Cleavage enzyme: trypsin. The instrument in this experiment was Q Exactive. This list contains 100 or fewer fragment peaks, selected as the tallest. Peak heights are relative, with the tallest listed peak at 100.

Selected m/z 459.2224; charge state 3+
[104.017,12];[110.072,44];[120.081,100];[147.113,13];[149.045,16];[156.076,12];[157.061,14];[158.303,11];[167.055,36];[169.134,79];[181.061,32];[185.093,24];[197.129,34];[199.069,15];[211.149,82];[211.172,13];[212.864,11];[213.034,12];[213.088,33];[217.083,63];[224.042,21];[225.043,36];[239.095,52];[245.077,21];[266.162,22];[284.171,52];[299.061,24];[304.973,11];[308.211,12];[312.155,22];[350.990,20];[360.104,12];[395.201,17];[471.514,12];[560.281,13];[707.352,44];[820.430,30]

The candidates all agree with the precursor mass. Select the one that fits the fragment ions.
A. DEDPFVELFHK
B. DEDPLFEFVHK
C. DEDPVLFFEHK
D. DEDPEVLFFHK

DEDPVLFFEHK, candidate C. b and y ions matched in the spectrum: 4 for A, 4 for B, 7 for C and 4 for D.

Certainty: secure, 99%
Assigned peaks: 110.072 immonium H, 120.081 immonium F, 147.113 y1, 217.083 a2, 245.077 b2, 266.162 y2-H2O, 284.171 y2, 312.155 int(DPV), 360.104 b3, 395.201 y3-H2O, 560.281 y4, 707.352 y5, 820.430 y6